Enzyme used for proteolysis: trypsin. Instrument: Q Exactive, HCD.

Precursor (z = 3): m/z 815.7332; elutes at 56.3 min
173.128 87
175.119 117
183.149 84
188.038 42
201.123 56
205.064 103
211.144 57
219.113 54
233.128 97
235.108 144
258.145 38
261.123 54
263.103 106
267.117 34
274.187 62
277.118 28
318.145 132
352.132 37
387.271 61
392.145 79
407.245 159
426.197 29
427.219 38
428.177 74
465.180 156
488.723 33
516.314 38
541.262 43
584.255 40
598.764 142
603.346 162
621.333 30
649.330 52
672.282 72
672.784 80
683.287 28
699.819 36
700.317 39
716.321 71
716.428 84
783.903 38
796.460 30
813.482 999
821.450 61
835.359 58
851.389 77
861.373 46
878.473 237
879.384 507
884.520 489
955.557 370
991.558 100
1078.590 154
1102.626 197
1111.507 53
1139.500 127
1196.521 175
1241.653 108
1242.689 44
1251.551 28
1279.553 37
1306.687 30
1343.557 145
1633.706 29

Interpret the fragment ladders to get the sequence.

The precursor at m/z 815.7332, charge 3+, has a neutral mass of 2444.178 Da.

From a start of water plus a proton (19.018), the y ions read from the C-terminal end:
y1 175.119: +156.101 = R
y2 274.187: +99.068 = V
y3 387.271: +113.084 = L/I
y4 516.314: +129.043 = E
y5 603.346: +87.032 = S
y6 716.428: +113.082 = L/I
y7 813.482: +97.054 = P
y8 884.520: +71.038 = A
y9 955.557: +71.037 = A
y10 1102.626: +147.069 = F
y12 1306.687: +204.061 = tentatively G + M(+15.99), order unknown
Remaining mass between the last y ion and MH+: 1138.50 = residues left unassigned

Start at 1.007 (a proton) and follow the b series from the N-terminus:
b 716.321: +715.314 = residues left unassigned
b 879.384: +163.063 = Y
b 1139.500: +260.116 = tentatively L/I + M(+15.99), or P + Y, order unknown
b 1196.521: +57.021 = G
b 1343.557: +147.036 = M(+15.99)

From these steps alone: [gap 715.314]Y[gap 260.116]GM(+15.99)FAAPLSELVR. L = Leu or Ile.

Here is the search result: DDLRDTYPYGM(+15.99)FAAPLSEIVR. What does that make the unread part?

DDLRDT accounts for the 715.314 gap (calc. 715.314).
PY accounts for the 260.116 gap (calc. 260.116).
Peptide mass: 2444.168 Da (calculated).

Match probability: 0.99
Annotated peaks: {"internal LS-CO": 173.128, "y1": 175.119, "internal PL-CO": 183.149, "internal LS": 201.123, "internal GM(+15.99)": 205.064, "internal PL": 211.144, "internal FA": 219.113, "internal YP-CO": 233.128, "internal YP": 261.123, "y2": 274.187, "internal PYG": 318.145, "internal GM(+15.99)F": 352.132, "y3": 387.271, "y7²⁺": 407.245, "internal PLSE": 427.219, "internal PYGM(+15.99)": 465.180, "b8²⁺": 488.723, "y4": 516.314, "b10²⁺": 598.764, "y5": 603.346, "b11²⁺": 672.282, "b11²⁺+i": 672.784, "internal PYGM(+15.99)FA": 683.287, "b6": 716.321, "y6": 716.428, "y14²⁺": 783.903, "y7-NH3": 796.460, "y7": 813.482, "a7": 851.389, "b7-H2O": 861.373, "b7": 879.384, "y8": 884.520, "y9": 955.557, "y10": 1102.626, "a9": 1111.507, "b9": 1139.500, "b10": 1196.521, "y12-CH4SO": 1242.689, "b11-CH4SO": 1279.553, "y12": 1306.687, "b11": 1343.557}